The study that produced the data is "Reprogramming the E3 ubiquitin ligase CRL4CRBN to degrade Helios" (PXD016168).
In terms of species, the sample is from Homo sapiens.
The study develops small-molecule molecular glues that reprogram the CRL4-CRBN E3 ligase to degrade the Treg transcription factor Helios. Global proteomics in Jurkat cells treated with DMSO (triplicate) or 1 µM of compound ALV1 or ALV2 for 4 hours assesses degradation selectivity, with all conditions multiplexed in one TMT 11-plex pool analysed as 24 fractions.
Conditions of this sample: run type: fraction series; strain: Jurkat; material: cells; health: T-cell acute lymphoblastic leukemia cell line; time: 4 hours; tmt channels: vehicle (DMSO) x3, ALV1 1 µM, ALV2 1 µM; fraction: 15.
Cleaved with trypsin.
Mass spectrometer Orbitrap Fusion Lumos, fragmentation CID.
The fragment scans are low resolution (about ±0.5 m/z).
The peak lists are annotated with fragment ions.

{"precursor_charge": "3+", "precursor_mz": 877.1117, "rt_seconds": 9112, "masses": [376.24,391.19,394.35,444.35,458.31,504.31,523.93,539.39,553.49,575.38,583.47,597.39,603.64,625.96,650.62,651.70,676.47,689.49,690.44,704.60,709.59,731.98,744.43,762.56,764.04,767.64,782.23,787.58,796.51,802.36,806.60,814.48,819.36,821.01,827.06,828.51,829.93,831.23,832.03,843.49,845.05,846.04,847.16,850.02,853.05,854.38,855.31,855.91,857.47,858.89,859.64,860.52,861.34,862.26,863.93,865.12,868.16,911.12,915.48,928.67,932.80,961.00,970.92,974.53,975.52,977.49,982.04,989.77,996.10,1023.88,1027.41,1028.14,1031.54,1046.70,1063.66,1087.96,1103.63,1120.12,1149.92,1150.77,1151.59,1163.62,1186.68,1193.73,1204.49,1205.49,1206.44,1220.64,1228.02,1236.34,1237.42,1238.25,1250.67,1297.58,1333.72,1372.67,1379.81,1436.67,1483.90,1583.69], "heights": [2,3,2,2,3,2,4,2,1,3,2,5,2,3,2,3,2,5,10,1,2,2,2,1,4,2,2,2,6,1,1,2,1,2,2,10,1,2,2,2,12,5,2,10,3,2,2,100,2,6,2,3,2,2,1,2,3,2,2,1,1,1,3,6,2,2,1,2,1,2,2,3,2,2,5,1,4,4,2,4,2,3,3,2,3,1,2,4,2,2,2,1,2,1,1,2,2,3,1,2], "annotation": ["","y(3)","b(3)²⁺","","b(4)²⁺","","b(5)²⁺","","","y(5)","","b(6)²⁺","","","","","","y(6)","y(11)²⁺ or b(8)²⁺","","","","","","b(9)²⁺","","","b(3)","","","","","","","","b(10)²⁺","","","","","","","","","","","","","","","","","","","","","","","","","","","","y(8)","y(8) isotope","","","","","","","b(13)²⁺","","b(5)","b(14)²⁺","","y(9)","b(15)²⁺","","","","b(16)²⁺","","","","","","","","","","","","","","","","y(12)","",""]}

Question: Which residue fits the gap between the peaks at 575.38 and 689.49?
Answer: The peaks are 114.11 apart, matching asparagine (N) with residue mass 114.04.

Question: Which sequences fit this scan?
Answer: (tmt)-K(tmt)AEQMFGEM(ox)EVWNAISER, probability 0.99

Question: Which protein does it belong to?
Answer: Pre-mRNA-processing factor 40 homolog A (PRPF40A, O75400), residues 485 to 502.

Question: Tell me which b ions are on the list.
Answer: b3, b4, b5, b6, b9, b10, b13, b14, b15 and b16.

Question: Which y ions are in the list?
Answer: y3, y5, y6, y8, y9 and y12.